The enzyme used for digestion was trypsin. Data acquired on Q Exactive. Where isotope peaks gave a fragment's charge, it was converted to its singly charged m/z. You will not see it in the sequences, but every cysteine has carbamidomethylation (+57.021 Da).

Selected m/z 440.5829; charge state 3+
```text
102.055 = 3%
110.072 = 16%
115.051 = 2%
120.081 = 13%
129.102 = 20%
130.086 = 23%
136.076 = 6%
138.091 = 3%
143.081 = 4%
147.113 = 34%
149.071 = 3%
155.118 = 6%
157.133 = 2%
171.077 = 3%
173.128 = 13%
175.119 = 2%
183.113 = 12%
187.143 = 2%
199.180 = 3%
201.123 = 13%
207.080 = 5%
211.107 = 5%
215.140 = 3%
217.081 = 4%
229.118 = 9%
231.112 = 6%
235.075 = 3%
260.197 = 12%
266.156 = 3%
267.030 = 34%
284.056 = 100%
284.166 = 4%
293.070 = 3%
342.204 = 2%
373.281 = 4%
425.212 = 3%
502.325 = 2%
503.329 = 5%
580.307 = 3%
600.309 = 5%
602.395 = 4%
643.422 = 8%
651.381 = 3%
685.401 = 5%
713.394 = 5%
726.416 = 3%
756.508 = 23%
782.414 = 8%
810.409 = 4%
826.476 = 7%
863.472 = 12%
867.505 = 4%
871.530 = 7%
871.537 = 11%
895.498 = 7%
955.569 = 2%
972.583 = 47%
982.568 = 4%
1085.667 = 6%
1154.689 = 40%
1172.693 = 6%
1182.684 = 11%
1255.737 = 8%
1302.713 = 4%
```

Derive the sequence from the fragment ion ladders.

The precursor appears at m/z 440.5829 with charge 3+; its neutral mass is 1318.727 Da.

Reading from the C-terminal end, the y series starts at water plus a proton (19.018):
y1 147.113: +128.095 = K
y2 260.197: +113.084 = L/I
y3 373.281: +113.084 = L/I
y5 643.422: +270.141 = a gap that may be N + R (this step gives no order)
y6 756.508: +113.086 = L/I
y7 871.537: +115.029 = D
y8 972.583: +101.046 = T
y9 1085.667: +113.084 = L/I
y10 1172.693: +87.026 = S
What is left from the last y ion to MH+: 147.04 = M(+15.99)

That gives M[Oxidation]SLTDL{270.141}LLK; these steps do not settle the rest. L stands for leucine or isoleucine, which have the same mass.

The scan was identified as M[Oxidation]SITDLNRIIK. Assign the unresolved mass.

270.141: NR, 270.144 by calculation
Total: 1318.728 Da calculated, 1318.727 Da from the precursor.

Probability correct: 0.99
Assignments:
129.102  y1-H2O
130.086  y1-NH3
147.113  y1
171.077  b2-CH4SO
187.143  y3++
207.080  a2
235.075  b2
260.197  y2
373.281  y3
643.422  y5
756.508  y6
871.537  y7
972.583  y8
1085.667  y9
1154.689  y10-H2O
1172.693  y10